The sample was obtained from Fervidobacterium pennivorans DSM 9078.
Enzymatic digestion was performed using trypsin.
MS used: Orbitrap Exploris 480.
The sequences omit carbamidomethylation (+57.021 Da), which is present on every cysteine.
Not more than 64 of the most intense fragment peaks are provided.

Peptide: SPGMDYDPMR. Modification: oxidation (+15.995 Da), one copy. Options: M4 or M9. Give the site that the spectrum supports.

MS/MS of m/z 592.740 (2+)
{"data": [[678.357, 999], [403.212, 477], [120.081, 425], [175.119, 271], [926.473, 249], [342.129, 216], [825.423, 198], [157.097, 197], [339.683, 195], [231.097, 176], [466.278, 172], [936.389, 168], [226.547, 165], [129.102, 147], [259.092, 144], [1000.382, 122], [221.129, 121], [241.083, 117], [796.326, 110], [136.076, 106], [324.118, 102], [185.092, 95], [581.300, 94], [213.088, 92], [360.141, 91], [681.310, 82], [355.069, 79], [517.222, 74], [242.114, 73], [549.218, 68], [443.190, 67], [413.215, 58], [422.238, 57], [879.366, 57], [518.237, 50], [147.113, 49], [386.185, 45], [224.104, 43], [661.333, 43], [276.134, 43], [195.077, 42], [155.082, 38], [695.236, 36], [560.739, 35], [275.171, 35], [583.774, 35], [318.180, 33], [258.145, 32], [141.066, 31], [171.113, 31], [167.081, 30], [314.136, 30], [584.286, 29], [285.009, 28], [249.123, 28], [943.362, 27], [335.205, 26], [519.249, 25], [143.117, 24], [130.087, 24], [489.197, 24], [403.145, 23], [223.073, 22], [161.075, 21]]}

The evidence from y3 at 403.212, y5 at 681.310 and y6 at 796.326 fits M4 and not M9. Modified at M4: SPGM[+15.9949]DYDPMR.

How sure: 99%
Assigned peaks:
175.119  y1
403.212  y3
518.237  y4
681.310  y5
796.326  y6
943.362  y7
1000.382  y8
549.218  y9++
185.092  b2
242.114  b3
386.185  y3-NH3
879.366  y7-CH4SO
936.389  y8-CH4SO
517.222  y9-CH4SO++
167.081  b2-H2O
224.104  b3-H2O
157.097  a2
560.739  precursor-CH4SO++
695.236  internal-PGM[+15.9949]DYD
136.076  Imm-Y